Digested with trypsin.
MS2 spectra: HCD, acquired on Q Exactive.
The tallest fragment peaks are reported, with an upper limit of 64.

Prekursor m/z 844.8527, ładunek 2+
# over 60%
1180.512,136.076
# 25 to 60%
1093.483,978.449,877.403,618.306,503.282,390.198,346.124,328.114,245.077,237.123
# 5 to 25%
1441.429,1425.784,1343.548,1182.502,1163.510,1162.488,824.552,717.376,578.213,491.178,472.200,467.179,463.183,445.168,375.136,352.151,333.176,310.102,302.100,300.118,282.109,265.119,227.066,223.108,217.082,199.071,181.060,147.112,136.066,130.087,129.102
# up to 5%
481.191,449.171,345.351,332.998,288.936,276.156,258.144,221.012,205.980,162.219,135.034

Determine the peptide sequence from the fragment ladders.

The precursor, m/z 844.8527 with charge state 2+, has neutral mass 1687.691 Da.

The y ladder begins at 19.018 (water plus a proton) and is read from the C-terminus:
y1 147.112: +128.094 = K
y2 276.156: +129.044 = E
y3 333.176: +57.020 = G
y4 390.198: +57.022 = G
y5 503.282: +113.084 = L/I
y6 618.306: +115.024 = D
y7 717.376: +99.070 = V
y8 877.403: +160.027 = C(+57.02)
y9 978.449: +101.046 = T
y10 1093.483: +115.034 = D
y11 1180.512: +87.029 = S
Gap between the last y ion and the whole peptide (MH+): 508.19 = residues left unassigned

With a proton (1.007) as the starting point, the b ladder from the N-terminus reads:
b2 245.077: +244.070 = perhaps D + E, or M(+15.99) + P (order unknown)
b3 346.124: +101.047 = T

Given the precursor mass, the b ion at 346.124 and the y ion at 1180.512 break bonds that are 163.07 apart: Y

From these steps alone: (244.070 Da)TYSDTC(+57.02)VDLGGEK. Mass does not tell L from I, so L stands for either.

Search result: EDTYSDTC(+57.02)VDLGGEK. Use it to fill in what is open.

- ED: calculated 244.070, observed 244.070
Calculated mass 1687.688 Da; observed 1687.691 Da.

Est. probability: 0.99
Assignments: 147.11 (y(1)) | 276.16 (y(2)) | 333.18 (y(3)) | 390.20 (y(4)) | 503.28 (y(5)) | 618.31 (y(6)) | 717.38 (y(7)) | 877.40 (y(8)) | 978.45 (y(9)) | 1093.48 (y(10)) | 1180.51 (y(11)) | 245.08 (b(2)) | 346.12 (b(3)) | 129.10 (y(1)-H2O) | 130.09 (y(1)-NH3) | 258.14 (y(2)-H2O) | 1162.49 (y(11)-H2O) | 227.07 (b(2)-H2O) | 328.11 (b(3)-H2O) | 491.18 (b(4)-H2O) | 578.21 (b(5)-H2O) | 217.08 (a(2)) | 237.12 (internal TY-CO) | 265.12 (internal TY) | 352.15 (internal TYS) | 467.18 (internal DTYS) | 136.08 (Imm-Y)